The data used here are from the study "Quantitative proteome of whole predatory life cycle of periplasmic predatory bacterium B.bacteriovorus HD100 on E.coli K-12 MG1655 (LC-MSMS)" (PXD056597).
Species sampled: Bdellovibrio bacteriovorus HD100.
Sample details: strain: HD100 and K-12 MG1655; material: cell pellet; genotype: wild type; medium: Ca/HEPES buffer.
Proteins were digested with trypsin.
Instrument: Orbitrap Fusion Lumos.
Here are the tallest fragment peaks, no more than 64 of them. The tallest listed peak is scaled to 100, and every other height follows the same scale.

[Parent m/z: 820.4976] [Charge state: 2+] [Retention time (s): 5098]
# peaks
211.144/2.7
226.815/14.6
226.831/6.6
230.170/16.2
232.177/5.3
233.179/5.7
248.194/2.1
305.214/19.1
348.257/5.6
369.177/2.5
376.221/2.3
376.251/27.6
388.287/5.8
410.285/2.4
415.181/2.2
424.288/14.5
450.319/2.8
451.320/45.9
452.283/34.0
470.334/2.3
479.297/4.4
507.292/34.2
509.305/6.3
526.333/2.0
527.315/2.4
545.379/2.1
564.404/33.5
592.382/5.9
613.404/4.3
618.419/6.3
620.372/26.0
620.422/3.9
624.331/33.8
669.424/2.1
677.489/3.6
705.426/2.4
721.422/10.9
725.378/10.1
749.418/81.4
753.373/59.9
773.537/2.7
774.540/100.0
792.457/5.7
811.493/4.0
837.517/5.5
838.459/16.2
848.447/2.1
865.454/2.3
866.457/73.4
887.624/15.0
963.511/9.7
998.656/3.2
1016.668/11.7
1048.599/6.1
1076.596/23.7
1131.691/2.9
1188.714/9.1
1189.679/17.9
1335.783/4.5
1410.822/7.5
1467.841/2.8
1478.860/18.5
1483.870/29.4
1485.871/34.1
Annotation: int LP = 211.14; whole tag = 305.21; int GDEL = 415.18; a1 = 424.29; y1 = 451.32; b1 = 452.28; b2 = 509.31; y2 = 564.40; b3 = 624.33; y3 = 677.49; a4 = 725.38; b4 = 753.37; y4 = 774.54; prec-H2O++ = 811.49; a5 = 838.46; b5-H2O = 848.45; b5 = 866.46; y5 = 887.62; b6 = 963.51; y6-H2O = 998.66; y6 = 1016.67; a7 = 1048.60; b7 = 1076.60; y7 = 1131.69; y8 = 1188.71; b8 = 1189.68
Best match: (+304.21)-FGDELPILK(+304.21) (confidence 99%)
Mods: a TMTpro tag on the N-terminus and a TMTpro tag on K9
Error: -2.2 ppm
Intensity explained: 58%
Bonds covered: 8 of 8
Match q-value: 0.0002
Source protein: Putative esterase/lipase (Bd0737, Q6MPV3)
Protein positions: 81-89